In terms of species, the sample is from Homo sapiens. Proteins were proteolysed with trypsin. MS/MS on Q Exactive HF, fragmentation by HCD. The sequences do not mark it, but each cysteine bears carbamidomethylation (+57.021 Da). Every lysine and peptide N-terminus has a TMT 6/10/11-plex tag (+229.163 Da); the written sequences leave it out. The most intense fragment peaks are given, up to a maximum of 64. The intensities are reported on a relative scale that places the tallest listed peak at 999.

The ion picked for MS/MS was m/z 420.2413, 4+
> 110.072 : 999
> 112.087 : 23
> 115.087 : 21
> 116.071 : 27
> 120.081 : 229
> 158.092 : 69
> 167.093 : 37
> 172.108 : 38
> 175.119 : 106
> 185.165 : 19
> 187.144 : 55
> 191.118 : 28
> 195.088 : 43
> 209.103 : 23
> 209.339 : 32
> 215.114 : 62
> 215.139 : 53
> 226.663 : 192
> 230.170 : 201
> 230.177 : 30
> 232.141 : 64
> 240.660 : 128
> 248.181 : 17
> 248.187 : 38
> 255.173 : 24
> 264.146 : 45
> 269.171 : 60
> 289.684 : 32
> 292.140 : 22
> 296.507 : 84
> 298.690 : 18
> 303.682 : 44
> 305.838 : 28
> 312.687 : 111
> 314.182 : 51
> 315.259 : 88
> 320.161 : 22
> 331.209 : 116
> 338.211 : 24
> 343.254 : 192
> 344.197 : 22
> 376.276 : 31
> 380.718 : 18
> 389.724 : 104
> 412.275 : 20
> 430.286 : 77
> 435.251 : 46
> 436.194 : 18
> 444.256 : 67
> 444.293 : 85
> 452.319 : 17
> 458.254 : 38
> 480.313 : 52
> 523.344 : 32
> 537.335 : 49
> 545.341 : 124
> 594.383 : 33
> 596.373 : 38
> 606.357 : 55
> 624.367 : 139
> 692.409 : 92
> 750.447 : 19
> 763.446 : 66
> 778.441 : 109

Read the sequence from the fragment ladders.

The precursor's neutral mass is 1676.936 Da, given m/z 420.2413 and charge 4+.

Stepping through the y ions from the C-terminus, beginning from water plus a proton (19.018):
y1 175.119: +156.101 = R
y2 232.141: +57.022 = G
y3 331.209: +99.068 = V
y4 444.293: +113.084 = L/I
y5 545.341: +101.048 = T
y6 692.409: +147.068 = F
y7 763.446: +71.037 = A
From: last y ion; to: whole peptide (MH+); difference: 914.50 = an open gap

b series, read from the N-terminus, beginning at a proton (1.007):
b1 343.254: +342.247 = L/I with the terminal +229.16
b2 480.313: +137.059 = H
b3 537.335: +57.022 = G
b4 624.367: +87.032 = S
b6 778.441: +154.074 = a gap that could be G + P

Joining the ladders at b 778.441 and y 763.446: 137.06 = H

The steps fix LHGS<154.074>HAFTLVGR, where a mass stands for residues that they leave open. L is written for L/I.

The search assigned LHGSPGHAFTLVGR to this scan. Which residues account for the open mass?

154.074: PG, 154.074 by calculation
The whole peptide comes to 1676.931 Da, against 1676.936 measured.

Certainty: 99%
Fragment ions:
m/z 175.119: y1
m/z 232.141: y2
m/z 331.209: y3
m/z 444.293: y4
m/z 545.341: y5
m/z 692.409: y6
m/z 763.446: y7
m/z 343.254: b1
m/z 480.313: b2
m/z 240.660: b2^2
m/z 537.335: b3
m/z 269.171: b3^2
m/z 624.367: b4
m/z 312.687: b4^2
m/z 778.441: b6
m/z 389.724: b6^2
m/z 458.254: b7^2
m/z 305.838: b7^3
m/z 158.092: y1-17
m/z 215.114: y2-17
m/z 314.182: y3-17
m/z 606.357: b4-18
m/z 303.682: b4-18^2
m/z 380.718: b6-18^2
m/z 315.259: a1
m/z 452.319: a2
m/z 596.373: a4
m/z 750.447: a6
m/z 167.093: internal HG-28
m/z 187.144: internal TL-28
m/z 195.088: internal HG
m/z 209.103: internal HA
m/z 215.139: internal TL
m/z 292.140: internal PGH
m/z 320.161: internal AFT
m/z 110.072: immonium H
m/z 112.087: immonium R-17
m/z 120.081: immonium F
m/z 230.170: cleaved tag